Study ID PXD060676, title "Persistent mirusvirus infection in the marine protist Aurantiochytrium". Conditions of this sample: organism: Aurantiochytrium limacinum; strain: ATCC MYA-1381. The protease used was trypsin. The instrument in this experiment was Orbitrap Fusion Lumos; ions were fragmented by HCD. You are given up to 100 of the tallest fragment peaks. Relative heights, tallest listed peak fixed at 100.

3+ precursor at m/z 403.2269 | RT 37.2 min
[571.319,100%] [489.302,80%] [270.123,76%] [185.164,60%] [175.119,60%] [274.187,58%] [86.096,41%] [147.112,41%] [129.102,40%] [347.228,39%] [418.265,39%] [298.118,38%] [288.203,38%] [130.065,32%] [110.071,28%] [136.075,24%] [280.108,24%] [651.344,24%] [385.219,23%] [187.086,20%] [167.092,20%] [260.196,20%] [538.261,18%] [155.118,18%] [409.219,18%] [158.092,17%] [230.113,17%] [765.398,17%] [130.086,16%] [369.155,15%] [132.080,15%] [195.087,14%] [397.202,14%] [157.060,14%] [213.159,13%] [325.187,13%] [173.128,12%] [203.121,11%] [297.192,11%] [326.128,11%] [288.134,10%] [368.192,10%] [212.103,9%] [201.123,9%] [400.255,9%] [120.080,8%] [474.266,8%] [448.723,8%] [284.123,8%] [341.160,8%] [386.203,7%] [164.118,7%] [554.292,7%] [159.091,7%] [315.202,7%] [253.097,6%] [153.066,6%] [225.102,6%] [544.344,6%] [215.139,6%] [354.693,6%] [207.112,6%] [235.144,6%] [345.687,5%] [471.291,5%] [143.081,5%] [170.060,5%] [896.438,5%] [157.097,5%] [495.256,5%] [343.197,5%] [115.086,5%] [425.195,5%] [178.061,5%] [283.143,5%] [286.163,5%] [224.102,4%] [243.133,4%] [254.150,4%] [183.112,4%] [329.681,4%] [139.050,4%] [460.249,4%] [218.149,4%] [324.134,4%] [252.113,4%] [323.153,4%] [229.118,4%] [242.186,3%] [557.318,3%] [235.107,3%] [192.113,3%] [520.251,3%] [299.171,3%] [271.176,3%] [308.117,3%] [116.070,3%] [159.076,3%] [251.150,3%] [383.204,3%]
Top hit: VIVMGHPGEIR
ID confidence: 0.99
Elemental formula: C53H90N16O14S
Calculated mass: 1206.6543 Da
Precursor error: +3.8 ppm
Share of listed intensity explained: 30%
Bond coverage: 8 of 10
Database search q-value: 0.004
Observed mass: 1206.659 Da
Specificity: one end was not made by the enzyme
Ion assignments: 175.119 y1, 288.203 y2, 474.266 y4, 571.319 y5, 286.163 y5^2+, 354.693 y6^2+, 765.398 y7, 383.204 y7^2+, 896.438 y8, 448.723 y8^2+, 213.159 b2, 158.092 y1-NH3, 271.176 y2-NH3, 554.292 y5-NH3, 345.687 y6-H2O^2+, 185.164 a2, 284.123 internal PGE, 326.128 internal MGH, 425.195 internal VMGH, 86.096 imm. L/I, 110.071 imm. H